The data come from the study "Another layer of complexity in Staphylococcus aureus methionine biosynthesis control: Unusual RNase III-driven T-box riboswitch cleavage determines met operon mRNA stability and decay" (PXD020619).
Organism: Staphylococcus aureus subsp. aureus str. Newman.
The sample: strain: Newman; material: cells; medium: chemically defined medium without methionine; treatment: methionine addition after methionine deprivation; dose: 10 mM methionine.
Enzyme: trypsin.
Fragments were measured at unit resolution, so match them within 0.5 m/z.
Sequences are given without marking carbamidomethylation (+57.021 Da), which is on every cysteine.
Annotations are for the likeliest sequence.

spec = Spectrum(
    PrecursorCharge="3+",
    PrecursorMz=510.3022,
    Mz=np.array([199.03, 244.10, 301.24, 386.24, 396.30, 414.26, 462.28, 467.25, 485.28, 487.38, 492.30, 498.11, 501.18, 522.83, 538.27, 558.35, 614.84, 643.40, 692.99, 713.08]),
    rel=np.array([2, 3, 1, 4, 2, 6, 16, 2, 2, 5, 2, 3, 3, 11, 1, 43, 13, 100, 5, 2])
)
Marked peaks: 487.38 = y8²⁺, 522.83 = y9²⁺ +A, 558.35 = y10²⁺ +A, 614.84 = y11²⁺ +L, 643.40 = y12²⁺ +G, 692.99 = y13²⁺ +V, 462.28 = y13³⁺, 244.10 = b3 +SGV, 301.24 = b4 +G, 414.26 = b5 +L, 485.28 = b6 +A, 396.30 = b5-H2O, 467.25 = b6-H2O, 386.24 = a5
Rank 1: SGVGLAAPQINISK[Label:13C(6)15N(2)]R[Label:13C(6)15N(4)]
Probability correct: 90%
PTMs: a heavy SILAC label on K14 and a heavy SILAC label on R15 | Formula: C53[13C]12H115N15[15N]6O20 | Calculated monoisotopic mass: 1527.8852 Da | Bonds covered: 6 of 14 | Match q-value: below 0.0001 | Precursor neutral mass: 1527.885 Da | Residues the ladder does not order: S1-G2, P8-R15